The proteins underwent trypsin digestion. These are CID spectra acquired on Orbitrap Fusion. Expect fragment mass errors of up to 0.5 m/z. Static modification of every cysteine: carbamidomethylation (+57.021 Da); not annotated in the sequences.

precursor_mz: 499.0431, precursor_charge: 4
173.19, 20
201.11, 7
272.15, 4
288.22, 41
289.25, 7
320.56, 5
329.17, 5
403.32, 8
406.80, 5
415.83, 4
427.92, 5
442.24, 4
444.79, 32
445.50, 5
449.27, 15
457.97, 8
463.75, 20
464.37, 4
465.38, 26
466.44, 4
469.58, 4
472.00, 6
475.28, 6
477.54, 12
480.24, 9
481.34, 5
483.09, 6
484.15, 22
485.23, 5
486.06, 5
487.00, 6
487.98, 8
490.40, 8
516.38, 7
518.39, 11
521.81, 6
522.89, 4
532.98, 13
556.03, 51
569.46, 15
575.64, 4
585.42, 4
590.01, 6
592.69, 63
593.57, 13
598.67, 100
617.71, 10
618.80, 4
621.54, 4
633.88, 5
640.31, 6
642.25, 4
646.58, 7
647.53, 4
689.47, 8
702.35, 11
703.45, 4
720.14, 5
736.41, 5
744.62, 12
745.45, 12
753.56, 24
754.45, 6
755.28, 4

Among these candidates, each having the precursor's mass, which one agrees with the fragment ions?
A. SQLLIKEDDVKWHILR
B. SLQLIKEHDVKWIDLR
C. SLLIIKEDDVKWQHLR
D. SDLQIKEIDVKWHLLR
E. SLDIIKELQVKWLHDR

B, SLQLIKEHDVKWIDLR.

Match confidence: 99%
Annotated peaks:
- a(2), 173.19
- b(2), 201.11
- y(2), 288.22
- b(3), 329.17
- y(3), 403.32
- b(4), 442.24
- y(7)²⁺, 465.38
- y(4), 516.38
- b(9)²⁺, 532.98
- y(13)³⁺, 556.03
- b(14)³⁺, 569.46
- y(14)³⁺, 598.67
- y(5), 702.35
- y(5) 13C, 703.45